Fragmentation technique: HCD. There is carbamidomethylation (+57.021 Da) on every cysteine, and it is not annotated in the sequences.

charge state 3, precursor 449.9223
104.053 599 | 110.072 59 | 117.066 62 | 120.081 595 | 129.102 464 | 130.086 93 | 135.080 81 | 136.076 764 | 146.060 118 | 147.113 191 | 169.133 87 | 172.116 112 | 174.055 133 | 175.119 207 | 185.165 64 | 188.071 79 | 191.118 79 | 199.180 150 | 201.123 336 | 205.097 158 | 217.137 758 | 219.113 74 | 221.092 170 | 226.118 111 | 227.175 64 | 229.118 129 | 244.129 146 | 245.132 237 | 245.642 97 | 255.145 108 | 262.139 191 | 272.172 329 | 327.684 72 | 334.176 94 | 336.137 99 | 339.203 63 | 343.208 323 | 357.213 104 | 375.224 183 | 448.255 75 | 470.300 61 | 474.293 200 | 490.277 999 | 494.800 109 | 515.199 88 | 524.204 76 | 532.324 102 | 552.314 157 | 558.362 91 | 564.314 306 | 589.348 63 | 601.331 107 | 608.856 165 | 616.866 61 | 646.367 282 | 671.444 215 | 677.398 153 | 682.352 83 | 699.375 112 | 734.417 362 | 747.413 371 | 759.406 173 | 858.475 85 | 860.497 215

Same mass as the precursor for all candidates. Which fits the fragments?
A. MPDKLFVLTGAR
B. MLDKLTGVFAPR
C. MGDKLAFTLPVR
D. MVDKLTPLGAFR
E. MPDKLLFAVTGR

B, that is, MLDKLTGVFAPR.

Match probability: 99%
Assignments: M immonium (104.053), F immonium (120.081), y1+ (175.119), internal FA-CO (191.118), internal LD-CO (201.123), a2+ (217.137), internal FA (219.113), internal LD (229.118), internal DK (244.129), b2+ (245.132), y4++ (245.642), y2-NH3+ (255.145), y2+ (272.172), y3+ (343.208), internal LDK (357.213), internal LDKL (470.300), y4+ (490.277), y9++ (494.800), y10++ (552.314), y5+ (589.348), y11++ (608.856), y6+ (646.367), y7+ (747.413), b7+ (759.406), b8+ (858.475), y8+ (860.497)